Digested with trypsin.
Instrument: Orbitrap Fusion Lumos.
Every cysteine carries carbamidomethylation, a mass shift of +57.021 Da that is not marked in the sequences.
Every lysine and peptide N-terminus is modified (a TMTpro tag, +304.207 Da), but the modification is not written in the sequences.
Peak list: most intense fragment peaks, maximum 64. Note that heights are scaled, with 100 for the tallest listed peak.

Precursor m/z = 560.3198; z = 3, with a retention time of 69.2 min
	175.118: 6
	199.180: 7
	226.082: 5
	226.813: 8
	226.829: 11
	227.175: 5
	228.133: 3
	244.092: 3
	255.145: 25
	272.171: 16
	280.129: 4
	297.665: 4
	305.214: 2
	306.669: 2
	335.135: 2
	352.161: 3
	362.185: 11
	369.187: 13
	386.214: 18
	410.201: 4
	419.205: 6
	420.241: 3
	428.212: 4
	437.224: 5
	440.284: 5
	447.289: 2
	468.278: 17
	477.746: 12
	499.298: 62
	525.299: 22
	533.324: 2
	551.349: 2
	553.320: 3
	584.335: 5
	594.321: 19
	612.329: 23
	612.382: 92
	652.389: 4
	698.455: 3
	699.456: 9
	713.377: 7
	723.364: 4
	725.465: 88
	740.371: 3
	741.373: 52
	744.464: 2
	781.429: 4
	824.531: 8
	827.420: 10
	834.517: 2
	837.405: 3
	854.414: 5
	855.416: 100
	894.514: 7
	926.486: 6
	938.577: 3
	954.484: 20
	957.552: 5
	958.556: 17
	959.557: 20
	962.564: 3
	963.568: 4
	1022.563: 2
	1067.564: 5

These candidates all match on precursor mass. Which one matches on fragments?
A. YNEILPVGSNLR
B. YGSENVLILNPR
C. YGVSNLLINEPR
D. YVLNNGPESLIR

Answer: B

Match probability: 0.99
Ion assignments: y(1)+ = 175.12; int LI-CO = 199.18; int EN-H2O = 226.08; int LI = 227.18; int LN = 228.13; int EN = 244.09; y(2)-NH3+ = 255.15; y(2)+ = 272.17; intact tag = 305.21; y(3)-NH3+ = 369.19; y(3)+ = 386.21; a(1)+ = 440.28; b(1)+ = 468.28; y(4)+ = 499.30; b(2)+ = 525.30; a(3)+ = 584.34; b(3)-H2O+ = 594.32; b(3)+ = 612.33; y(5)+ = 612.38; a(4)+ = 713.38; b(4)-H2O+ = 723.36; y(6)+ = 725.47; b(4)+ = 741.37; y(7)+ = 824.53; a(5)+ = 827.42; b(5)-H2O+ = 837.41; b(5)+ = 855.42; a(6)+ = 926.49; y(8)+ = 938.58; b(6)+ = 954.48; b(7)+ = 1067.56